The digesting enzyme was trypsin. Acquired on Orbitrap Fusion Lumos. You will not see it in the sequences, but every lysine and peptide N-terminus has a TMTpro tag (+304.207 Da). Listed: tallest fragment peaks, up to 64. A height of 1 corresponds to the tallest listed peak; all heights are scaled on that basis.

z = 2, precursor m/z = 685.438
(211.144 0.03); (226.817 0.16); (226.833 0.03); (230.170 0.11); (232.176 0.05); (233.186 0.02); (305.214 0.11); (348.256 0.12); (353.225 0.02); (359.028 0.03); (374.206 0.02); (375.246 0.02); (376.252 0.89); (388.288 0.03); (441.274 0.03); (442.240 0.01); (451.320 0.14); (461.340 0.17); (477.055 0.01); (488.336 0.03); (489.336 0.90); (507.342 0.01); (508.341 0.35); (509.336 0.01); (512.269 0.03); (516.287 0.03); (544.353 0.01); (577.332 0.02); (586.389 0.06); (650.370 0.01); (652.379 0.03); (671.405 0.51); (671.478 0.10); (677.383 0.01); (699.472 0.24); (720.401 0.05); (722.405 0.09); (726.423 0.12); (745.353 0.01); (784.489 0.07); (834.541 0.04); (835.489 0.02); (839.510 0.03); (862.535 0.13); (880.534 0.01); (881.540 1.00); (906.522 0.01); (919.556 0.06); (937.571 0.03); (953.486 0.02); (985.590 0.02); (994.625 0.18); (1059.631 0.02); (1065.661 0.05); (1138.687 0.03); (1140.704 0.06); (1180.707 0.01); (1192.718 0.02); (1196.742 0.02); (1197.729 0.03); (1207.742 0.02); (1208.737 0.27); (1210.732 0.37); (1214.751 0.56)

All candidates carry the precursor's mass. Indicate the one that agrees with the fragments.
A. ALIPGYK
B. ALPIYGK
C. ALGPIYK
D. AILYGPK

The peptide is ALPIYGK (B). Matched b and y fragment ions: 9 for A, 13 for B, 7 for C and 7 for D.

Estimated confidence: 0.99
Fragment ions: 451.32 is y1; 508.34 is y2; 671.41 is y3; 784.49 is y4; 881.54 is y5; 441.27 is y5++; 994.63 is y6; 376.25 is b1; 489.34 is b2; 586.39 is b3; 699.47 is b4; 862.54 is b5; 919.56 is b6; 348.26 is a1; 461.34 is a2; 671.48 is a4; 834.54 is a5; 211.14 is internal LP; 374.21 is internal PIY; 305.21 is whole tag